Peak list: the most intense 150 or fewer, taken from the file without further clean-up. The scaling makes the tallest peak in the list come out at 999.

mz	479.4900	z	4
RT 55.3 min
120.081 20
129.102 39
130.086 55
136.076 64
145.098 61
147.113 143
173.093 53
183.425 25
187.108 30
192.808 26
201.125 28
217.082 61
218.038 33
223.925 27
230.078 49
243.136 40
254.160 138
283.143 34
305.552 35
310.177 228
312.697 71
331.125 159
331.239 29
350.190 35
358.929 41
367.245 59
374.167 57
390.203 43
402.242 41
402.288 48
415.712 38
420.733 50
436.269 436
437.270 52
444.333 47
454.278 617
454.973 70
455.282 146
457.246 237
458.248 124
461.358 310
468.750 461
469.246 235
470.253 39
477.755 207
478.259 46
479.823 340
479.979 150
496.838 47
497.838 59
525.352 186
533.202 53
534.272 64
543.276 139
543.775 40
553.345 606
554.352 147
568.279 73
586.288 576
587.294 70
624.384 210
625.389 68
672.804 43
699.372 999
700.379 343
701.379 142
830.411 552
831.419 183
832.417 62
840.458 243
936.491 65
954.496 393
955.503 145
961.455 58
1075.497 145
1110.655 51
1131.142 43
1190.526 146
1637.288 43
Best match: RPLSVATDNMMLEFYK
Probability: 90%
Alternatives: none
PTMs: none | Elemental formula: C85H135N21O25S2 | Theoretical neutral mass: 1913.9379 Da | Explained intensity: 83% | Protein match: Rho GTPase-activating protein 44 (ARHGAP44, Q17R89) | Position in protein: 490-505 | Species: Homo sapiens | Neutral mass: 1913.931 Da | Residues whose order the peaks leave open: R1-P2
Assignments: 120.081 is imm. F | 129.102 is y1-H2O | 130.086 is y1-NH3 | 136.076 is imm. Y | 145.098 is int AT-CO | 147.113 is y1 | 173.093 is int AT | 187.108 is int SV | 201.125 is int LS | 217.082 is int TD | 230.078 is int DN | 243.136 is int LE | 254.160 is b2 | 310.177 is y2 | 312.697 is b6^2 | 331.125 is int TDN | 350.190 is y5^2 | 367.245 is b3 | 390.203 is int LEF | 415.712 is y6^2 | 420.733 is b8^2 | 436.269 is b4-H2O | 437.270 is b4-H2O isotope | 454.278 is b4 | 455.282 is b4 isotope | 457.246 is y3 | 458.248 is y3 isotope | 468.750 is b9-H2O^2 | 477.755 is b9^2 | 478.259 is b9^2 isotope | 525.352 is a5 | 534.272 is b10-H2O^2 | 543.276 is b10^2 | 543.775 is b10^2 isotope | 553.345 is b5 | 554.352 is b5 isotope | 568.279 is y4-H2O | 586.288 is y4 | 587.294 is y4 isotope | 624.384 is b6 | 625.389 is b6 isotope | 672.804 is y11-H2O^2 | 699.372 is y5 | 700.379 is y5 isotope | 701.379 is y5 2nd isotope | 830.411 is y6 | 831.419 is y6 isotope | 832.417 is y6 2nd isotope | 840.458 is b8 | 936.491 is b9-H2O | 954.496 is b9 | 955.503 is b9 isotope | 961.455 is y7 | 1075.497 is y8 | 1190.526 is y9

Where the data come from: Origin (species): Homo sapiens. Protein digestion was performed with trypsin. The fragmentation method was HCD.